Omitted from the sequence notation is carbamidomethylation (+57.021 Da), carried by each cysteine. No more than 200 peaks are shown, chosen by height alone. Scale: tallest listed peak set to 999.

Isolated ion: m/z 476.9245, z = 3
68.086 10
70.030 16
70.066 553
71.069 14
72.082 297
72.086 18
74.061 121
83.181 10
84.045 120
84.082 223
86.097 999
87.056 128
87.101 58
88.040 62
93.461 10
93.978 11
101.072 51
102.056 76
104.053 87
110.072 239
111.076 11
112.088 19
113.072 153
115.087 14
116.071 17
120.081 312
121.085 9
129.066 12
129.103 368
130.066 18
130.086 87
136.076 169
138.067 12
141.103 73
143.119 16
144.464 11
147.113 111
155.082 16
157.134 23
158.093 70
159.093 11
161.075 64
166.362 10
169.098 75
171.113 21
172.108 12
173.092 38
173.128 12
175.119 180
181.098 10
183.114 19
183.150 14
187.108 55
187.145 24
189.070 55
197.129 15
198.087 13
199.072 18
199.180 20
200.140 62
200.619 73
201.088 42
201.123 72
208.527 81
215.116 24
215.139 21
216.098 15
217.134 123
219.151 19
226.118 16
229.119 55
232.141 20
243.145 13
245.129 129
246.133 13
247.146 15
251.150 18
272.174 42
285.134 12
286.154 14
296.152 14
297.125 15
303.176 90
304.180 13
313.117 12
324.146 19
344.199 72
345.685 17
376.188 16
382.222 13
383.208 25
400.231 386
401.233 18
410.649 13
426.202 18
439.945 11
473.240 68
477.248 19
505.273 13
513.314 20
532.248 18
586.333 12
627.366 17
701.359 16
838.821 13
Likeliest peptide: PFVELDTNLPAGR [99%]
Modified residues: none; Theoretical neutral mass: 1427.7409 Da; Intensity explained: 65%; Cleavages seen: 11 of 12; Neutral mass: 1427.752 Da
Identified fragments: y_1 (175.119) | y_2 (232.141) | y_3 (303.176) | y_4 (400.231) | y_4²⁺ (200.619) | y_5 (513.314) | y_6 (627.366) | b_2 (245.129) | b_3 (344.199) | b_4 (473.240) | b_5 (586.333) | b_6 (701.359) | y_1-NH3 (158.093) | y_2-NH3 (215.116) | y_3-NH3 (286.154) | y_4-H2O (382.222) | y_4-NH3 (383.208) | a_2 (217.134) | AG-CO internal (101.072) | AG internal (129.066) | PA-CO internal (141.103) | PA internal (169.098) | TN-H2O internal (198.087) | VE-CO internal (201.123) | TN internal (216.098) | FV-CO internal (219.151) | PAG internal (226.118) | VE internal (229.119) | FV internal (247.146) | FVE internal (376.188) | immonium P (70.066) | immonium V (72.082) | immonium T (74.061) | immonium E-H2O (84.045) | immonium L/I (86.097) | immonium N (87.056) | immonium D (88.040) | immonium E (102.056) | immonium R-NH3 (112.088) | immonium F (120.081) | immonium P+i (71.069) | immonium L/I+i (87.101) | immonium F+i (121.085) | b_2+i (246.133) | y_3+i (304.180) | y_4+i (401.233)

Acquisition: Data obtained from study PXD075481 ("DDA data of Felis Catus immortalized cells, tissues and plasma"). The sample material stems from Felis catus. Tissue homogenized in 8 M urea, reduced (TCEP), alkylated (iodoacetamide), trypsin digested, C18 cleaned; nanoLC DDA on Q Exactive HF, mostly 4 h gradients, three replicate runs per tissue. Conditions of this sample: material: brain tissue; health: healthy. The digestion used trypsin. Which instrument and fragmentation? Q Exactive HF and HCD.